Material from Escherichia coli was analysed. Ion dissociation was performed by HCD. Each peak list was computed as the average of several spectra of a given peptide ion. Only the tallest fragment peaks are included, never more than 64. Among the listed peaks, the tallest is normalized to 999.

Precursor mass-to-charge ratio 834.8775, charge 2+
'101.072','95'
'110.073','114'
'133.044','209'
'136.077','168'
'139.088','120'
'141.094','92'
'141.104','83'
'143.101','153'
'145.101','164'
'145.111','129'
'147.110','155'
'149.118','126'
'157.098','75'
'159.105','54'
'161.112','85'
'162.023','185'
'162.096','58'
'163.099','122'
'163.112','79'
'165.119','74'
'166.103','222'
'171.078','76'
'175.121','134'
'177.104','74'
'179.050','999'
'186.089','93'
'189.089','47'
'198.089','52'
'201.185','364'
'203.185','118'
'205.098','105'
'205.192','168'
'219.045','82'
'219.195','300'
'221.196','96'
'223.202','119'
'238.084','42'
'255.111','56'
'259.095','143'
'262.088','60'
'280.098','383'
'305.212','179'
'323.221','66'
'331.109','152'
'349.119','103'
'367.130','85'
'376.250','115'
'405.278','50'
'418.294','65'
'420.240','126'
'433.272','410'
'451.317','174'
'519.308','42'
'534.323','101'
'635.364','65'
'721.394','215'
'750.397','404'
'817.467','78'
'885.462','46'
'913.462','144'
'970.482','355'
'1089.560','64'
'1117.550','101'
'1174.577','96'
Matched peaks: 101.072 [immonium Q], 133.044 [immonium C(cam)], 136.077 [immonium Y], 179.050 [y(1)], 262.088 [y(2)-H2O], 280.098 [y(2)], 305.212 [intact tag], 349.119 [y(3)-H2O], 367.130 [y(3)], 405.278 [a(1)], 433.272 [b(1)], 534.323 [b(2)], 635.364 [b(3)], 750.397 [b(4)], 885.462 [a(5)], 913.462 [b(5)], 970.482 [b(6)], 1089.560 [a(7)], 1117.550 [b(7)], 1174.577 [b(8)]
Match: (+304.21)-QTTDYGFGQSTC(+57.02)
ID confidence: 0.99
Mods: an iTRAQ 8-plex tag on the N-terminus and carbamidomethylation on C12; Formula: C63[13C]7H105N18[15N]O26S